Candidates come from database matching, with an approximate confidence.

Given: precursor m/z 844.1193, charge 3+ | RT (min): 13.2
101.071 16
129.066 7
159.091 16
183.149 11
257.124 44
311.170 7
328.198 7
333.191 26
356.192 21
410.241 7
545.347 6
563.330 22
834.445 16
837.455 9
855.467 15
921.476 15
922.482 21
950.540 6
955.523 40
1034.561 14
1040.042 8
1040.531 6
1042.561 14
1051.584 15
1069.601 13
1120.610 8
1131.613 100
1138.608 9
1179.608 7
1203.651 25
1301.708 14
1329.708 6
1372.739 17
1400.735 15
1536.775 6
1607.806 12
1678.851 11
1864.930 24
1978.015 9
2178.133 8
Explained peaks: 563.330 = y4, 834.445 = y7, 921.476 = y8, 1034.561 = y9, 1131.613 = y10, 1301.708 = y12, 855.467 = b9, 1069.601 = b11, 837.455 = b9-H2O, 950.540 = b10-H2O, 1051.584 = b11-H2O, 101.071 = immonium Q
Hits: {"VLRPGSSASLTC(cam)VAPLSGVDFQLR": "high, 90%"}
Precursor error: -0.5 ppm
Share of listed intensity explained: 39%
Backbone bonds with an ion: 8 of 23
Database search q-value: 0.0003
Order taken from the database: V1-S9, L10-T11, V13-A14, G18-D20, F21-R24

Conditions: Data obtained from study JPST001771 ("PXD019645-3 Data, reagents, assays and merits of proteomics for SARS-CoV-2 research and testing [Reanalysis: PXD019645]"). Conditions of this sample: material: cells. Digest: trypsin. The instrument in this experiment was Orbitrap Fusion Lumos.